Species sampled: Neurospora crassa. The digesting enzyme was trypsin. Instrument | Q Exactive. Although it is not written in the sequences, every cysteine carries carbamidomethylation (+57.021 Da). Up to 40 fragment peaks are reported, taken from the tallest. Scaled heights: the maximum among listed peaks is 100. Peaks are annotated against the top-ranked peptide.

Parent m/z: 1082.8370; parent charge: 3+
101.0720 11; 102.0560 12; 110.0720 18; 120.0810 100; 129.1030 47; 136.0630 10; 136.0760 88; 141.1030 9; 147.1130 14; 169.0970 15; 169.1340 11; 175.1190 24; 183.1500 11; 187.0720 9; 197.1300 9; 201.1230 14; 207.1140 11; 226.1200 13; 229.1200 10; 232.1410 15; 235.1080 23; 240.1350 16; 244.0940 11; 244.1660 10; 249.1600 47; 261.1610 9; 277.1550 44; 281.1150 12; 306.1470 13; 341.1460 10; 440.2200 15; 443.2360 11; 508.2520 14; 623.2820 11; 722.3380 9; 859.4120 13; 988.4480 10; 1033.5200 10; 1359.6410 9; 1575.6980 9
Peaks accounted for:
E immonium: 102.0560
H immonium: 110.0720
F immonium: 120.0810
Y immonium: 136.0760
y1: 175.1190
EG internal: 187.0720
ID-CO internal: 201.1230
YA-CO internal: 207.1140
ID internal: 229.1200
y2: 232.1410
YA internal: 235.1080
EGG internal: 244.0940
a2: 249.1600
b2: 277.1550
YAA internal: 306.1470
b3: 440.2200
y4: 508.2520
y5: 623.2820
y6: 722.3380
y7: 859.4120
y8: 988.4480
y12: 1359.6410
y14: 1575.6980
Peptide: YLYAAEGGEGVDAYVIDTGTNVEHVDFEGR
Match confidence: 90%
Not ruled out: none in contention
PTMs: none; Intensity explained: 70%; Cleavages seen: 11 of 29; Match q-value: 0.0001; Source protein: Serine protease p2 (NCU00673, Q7SHY0); Position in protein: 174-203; Species: Neurospora crassa; Precursor neutral mass: 3245.489 Da; Order not shown by the fragments: Y1-L2, A4-I16, D17-T18, G19-V22, F27-E28